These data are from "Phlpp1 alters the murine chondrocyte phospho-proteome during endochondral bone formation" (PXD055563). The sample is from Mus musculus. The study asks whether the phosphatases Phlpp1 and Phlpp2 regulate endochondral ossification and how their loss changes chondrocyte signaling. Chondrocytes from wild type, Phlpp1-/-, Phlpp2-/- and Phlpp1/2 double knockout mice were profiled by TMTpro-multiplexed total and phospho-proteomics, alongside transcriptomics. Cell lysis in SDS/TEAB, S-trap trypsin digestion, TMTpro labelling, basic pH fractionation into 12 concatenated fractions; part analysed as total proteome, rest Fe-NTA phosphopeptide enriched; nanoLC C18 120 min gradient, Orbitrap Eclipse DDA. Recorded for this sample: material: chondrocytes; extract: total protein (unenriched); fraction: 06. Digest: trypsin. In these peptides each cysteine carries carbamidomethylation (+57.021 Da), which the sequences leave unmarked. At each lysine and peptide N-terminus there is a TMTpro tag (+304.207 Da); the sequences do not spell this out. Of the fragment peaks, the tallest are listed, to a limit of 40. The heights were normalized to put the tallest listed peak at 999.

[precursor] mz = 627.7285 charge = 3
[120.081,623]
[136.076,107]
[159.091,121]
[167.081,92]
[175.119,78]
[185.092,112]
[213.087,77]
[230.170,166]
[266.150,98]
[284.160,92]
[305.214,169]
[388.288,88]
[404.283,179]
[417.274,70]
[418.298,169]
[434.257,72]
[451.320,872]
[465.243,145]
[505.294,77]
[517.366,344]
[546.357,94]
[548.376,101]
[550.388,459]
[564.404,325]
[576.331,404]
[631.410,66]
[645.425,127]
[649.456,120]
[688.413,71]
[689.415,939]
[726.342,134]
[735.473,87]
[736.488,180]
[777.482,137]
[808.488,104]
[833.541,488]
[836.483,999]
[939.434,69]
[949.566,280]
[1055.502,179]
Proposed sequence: EAALFIVPSVVK (0.99)
Molecular formula: C77[13C]14H151N15[15N]4O22 | Calculated mass: 1880.1632 Da | Precursor mass error: +0.2 ppm | Matched intensity: 69% | Bonds covered: 11 of 11 | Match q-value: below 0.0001 | Species: Mus musculus | Precursor neutral mass: 1880.164 Da | Residues whose order the peaks leave open: none
Peak identities:
mz,ion
120.081,imm F
167.081,int(PS-H2O)
185.092,int(PS)
266.150,int(VPS-H2O)
284.160,int(VPS)
305.214,whole tag
417.274,y5 2+
434.257,b1
451.320,y1
505.294,b2
550.388,y2
576.331,b3
649.456,y3
689.415,b4
736.488,y4
808.488,a5
833.541,y5
836.483,b5
949.566,b6